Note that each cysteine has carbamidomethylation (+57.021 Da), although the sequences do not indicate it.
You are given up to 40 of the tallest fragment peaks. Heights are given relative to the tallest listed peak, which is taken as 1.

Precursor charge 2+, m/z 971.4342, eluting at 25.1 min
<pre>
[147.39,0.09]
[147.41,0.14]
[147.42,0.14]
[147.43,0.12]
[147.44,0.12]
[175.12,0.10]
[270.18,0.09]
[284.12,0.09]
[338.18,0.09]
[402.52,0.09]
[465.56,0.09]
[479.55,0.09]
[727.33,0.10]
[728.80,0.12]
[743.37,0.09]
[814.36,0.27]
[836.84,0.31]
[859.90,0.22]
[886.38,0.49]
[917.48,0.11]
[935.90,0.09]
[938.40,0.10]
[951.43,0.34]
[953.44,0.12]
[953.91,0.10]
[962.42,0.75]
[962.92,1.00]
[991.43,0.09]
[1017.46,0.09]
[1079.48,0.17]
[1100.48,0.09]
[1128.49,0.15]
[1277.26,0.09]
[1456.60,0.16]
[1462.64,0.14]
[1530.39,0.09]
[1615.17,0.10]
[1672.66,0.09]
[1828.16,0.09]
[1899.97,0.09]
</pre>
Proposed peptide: AVVSEDDFQHSSNSTYR
Assignment confidence: 99%
Next best: n/a
Theoretical neutral mass: 1940.8500 Da; Error: +2.0 ppm; Backbone bonds with an ion: 10 of 16; Precursor neutral mass: 1940.854 Da
Assigned peaks:
175.12 y1
270.18 b3
338.18 y2
727.33 y6
728.80 y12^2
814.36 y7
836.84 y14^2
886.38 y15^2
935.90 y16^2
951.43 y8
962.42 parent-H2O^2
962.92 parent-NH3^2
991.43 b9
1079.48 y9
1128.49 b10
1456.60 y12
1672.66 y14

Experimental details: Sample details: run type: standard. MS2 fragmentation method: HCD. Source: synthetic peptides.